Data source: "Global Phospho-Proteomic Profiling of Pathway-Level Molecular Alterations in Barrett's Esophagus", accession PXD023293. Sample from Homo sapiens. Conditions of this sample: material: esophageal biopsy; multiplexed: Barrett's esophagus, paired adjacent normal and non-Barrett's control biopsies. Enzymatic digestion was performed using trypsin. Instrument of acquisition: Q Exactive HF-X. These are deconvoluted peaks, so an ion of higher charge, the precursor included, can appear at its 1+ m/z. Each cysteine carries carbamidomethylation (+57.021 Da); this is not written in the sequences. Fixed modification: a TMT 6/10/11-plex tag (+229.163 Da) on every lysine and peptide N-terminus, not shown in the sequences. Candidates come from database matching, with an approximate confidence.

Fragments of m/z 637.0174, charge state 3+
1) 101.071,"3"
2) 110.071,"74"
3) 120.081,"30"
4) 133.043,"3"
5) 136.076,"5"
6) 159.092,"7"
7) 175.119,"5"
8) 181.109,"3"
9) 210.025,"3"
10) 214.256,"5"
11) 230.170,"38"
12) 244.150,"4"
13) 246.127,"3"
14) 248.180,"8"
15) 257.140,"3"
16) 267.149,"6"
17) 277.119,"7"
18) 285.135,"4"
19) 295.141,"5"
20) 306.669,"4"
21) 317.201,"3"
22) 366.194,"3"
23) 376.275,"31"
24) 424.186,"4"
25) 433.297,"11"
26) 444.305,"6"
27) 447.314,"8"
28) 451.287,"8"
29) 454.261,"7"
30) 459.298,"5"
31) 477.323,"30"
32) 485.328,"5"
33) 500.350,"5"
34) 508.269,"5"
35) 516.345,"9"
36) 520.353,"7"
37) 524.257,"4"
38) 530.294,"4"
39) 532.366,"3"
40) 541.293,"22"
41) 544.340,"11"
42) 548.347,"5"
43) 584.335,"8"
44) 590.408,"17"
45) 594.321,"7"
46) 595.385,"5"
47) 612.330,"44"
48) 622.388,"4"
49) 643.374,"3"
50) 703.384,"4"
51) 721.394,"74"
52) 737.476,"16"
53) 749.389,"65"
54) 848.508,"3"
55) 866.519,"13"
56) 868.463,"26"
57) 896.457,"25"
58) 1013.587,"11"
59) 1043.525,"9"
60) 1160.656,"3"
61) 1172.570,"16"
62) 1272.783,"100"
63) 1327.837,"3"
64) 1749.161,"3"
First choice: SHSAHFFEFLTK 99%
Mods: only the fixed ones
Elemental formula: C85[13C]8H135N19[15N]2O22
Theoretical neutral mass: 1908.0300 Da
Precursor mass error: +0.2 ppm
Matched intensity: 70%
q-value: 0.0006
Order taken from the database: none
Interpreted peaks: 376.28 is y1, 477.32 is y2, 590.41 is y3, 737.48 is y4, 866.52 is y5, 1013.59 is y6, 1160.66 is y7, 317.20 is b1, 454.26 is b2, 541.29 is b3, 612.33 is b4, 306.67 is b4²⁺, 749.39 is b5, 896.46 is b6, 1043.53 is b7, 1172.57 is b8, 848.51 is y5-H2O, 594.32 is b4-H2O, 366.19 is b5-H2O²⁺, 584.34 is a4, 721.39 is a5, 868.46 is a6, 257.14 is internal HF-CO, 267.15 is internal FF-CO, 277.12 is internal FE, 285.14 is internal HF, 295.14 is internal FF, 424.19 is internal FFE, 110.07 is imm. H, 120.08 is imm. F, 230.17 is cleaved tag